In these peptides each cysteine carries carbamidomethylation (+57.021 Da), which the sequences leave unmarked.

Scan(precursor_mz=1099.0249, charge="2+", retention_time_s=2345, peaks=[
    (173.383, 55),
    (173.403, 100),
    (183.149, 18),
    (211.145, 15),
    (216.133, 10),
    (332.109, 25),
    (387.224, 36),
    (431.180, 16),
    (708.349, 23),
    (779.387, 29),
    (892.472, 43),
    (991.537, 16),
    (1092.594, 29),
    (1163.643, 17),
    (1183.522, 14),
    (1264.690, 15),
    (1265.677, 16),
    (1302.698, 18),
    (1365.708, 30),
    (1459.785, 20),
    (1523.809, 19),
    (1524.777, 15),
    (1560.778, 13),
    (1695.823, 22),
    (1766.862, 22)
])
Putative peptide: TDDVAGDGTTTATVLAWTM[Oxidation]VR
Confidence in the match: 0.99
Mods: oxidation on M19
Elemental formula: C92H149N25O35S
Matched intensity: 51%
Protein: Chaperonin GroEL (groL2, A0A0D8FWT3)
Taxon: Ferrimicrobium acidiphilum
Measured neutral mass: 2196.035 Da
Ion assignments:
- 892.472: y7+
- 1365.708: y12+
- 779.387: y6+
- 1092.594: y9+
- 332.109: b3+
- 708.349: y5+
- 1766.862: y17+
- 1695.823: y16+
- 1459.785: y14-CH4SO+
- 1523.809: y14+
- 1163.643: y10+
- 991.537: y8+
- 431.180: b4+
- 1264.690: y11+

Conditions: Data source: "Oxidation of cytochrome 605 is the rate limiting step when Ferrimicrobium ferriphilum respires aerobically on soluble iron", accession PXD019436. Sampled organism(s): Ferrimicrobium acidiphilum DSM 19497. Digest: trypsin. Instrument = Orbitrap Fusion; fragmentation = HCD.